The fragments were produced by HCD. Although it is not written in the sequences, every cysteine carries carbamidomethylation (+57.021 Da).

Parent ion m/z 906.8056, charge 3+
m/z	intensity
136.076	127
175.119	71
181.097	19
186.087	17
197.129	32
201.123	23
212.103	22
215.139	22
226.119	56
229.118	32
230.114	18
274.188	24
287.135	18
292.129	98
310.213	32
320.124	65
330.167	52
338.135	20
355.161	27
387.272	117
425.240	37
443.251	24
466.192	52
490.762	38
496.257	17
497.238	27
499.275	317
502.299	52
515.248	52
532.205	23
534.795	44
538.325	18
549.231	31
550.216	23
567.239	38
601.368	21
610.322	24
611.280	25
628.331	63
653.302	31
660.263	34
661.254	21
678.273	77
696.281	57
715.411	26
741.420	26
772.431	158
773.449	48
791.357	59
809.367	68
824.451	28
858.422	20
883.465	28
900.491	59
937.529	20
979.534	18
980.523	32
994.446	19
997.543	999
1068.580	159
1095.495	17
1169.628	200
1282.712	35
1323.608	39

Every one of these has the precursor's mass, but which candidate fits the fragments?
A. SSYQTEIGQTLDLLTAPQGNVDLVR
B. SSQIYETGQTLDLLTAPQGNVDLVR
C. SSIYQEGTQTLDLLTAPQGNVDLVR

Answer: A, SSYQTEIGQTLDLLTAPQGNVDLVR. The matched b and y ions number 22 for A, 18 for B and 17 for C.

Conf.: 0.99
Ion assignments:
y1: 175.12
y2: 274.19
y3: 387.27
y4: 502.30
y5: 601.37
y6: 715.41
y7: 772.43
y8: 900.49
y9: 997.54
y9²⁺: 499.28
y10: 1068.58
y10²⁺: 534.80
y11: 1169.63
y12: 1282.71
b3: 338.14
b4: 466.19
b5: 567.24
b6: 696.28
b7: 809.37
b9: 994.45
b10: 1095.50
b12: 1323.61
y8-NH3: 883.47
y9-H2O: 979.53
y9-NH3: 980.52
y9-NH3²⁺: 490.76
b3-H2O: 320.12
b5-H2O: 549.23
b5-NH3: 550.22
b6-H2O: 678.27
b7-H2O: 791.36
internal GQ: 186.09
internal TL-H2O: 197.13
internal LD-CO: 201.12
internal QT-H2O: 212.10
internal TL: 215.14
internal PQ: 226.12
internal LD: 229.12
internal QT: 230.11
internal GQT: 287.14
internal YQ: 292.13
internal TLD: 330.17
internal TLDL: 443.25
internal PQGNVD: 611.28
Y immonium: 136.08